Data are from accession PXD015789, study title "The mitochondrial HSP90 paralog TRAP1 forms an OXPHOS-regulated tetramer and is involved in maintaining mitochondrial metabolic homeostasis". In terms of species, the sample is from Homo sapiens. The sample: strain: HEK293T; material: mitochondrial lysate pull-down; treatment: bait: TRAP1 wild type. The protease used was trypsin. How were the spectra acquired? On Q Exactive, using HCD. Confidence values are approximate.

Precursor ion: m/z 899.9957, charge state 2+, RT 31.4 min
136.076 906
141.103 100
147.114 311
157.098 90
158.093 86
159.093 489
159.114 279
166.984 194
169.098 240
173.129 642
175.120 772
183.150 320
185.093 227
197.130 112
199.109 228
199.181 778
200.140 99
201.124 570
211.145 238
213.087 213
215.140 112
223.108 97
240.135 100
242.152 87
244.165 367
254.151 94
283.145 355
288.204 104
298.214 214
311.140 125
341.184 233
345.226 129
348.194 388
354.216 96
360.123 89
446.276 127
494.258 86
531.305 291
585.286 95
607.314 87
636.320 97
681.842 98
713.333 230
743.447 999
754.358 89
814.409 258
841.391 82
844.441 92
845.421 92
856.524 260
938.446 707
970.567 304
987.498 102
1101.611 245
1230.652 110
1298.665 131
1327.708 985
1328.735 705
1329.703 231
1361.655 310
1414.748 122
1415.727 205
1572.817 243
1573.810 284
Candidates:
1. IIASSPEMNLPTVSALR (confidence 99%)
Mods: none
Molecular formula: C78H135N21O25S
Precursor mass error: +6.1 ppm
Intensity explained: 33%
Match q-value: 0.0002
Protein: Pyrroline-5-carboxylate reductase 2 (PYCR2, Q96C36)
Protein positions: 30-46
Explained peaks: 175.120 [y1] | 288.204 [y2] | 446.276 [y4] | 743.447 [y7] | 856.524 [y8] | 970.567 [y9] | 1101.611 [y10] | 1230.652 [y11] | 1327.708 [y12] | 1414.748 [y13] | 1572.817 [y15] | 298.214 [b3] | 158.093 [y1-NH3] | 607.314 [y11-NH3(2+)] | 199.181 [a2] | 1573.810 [y15 M+1]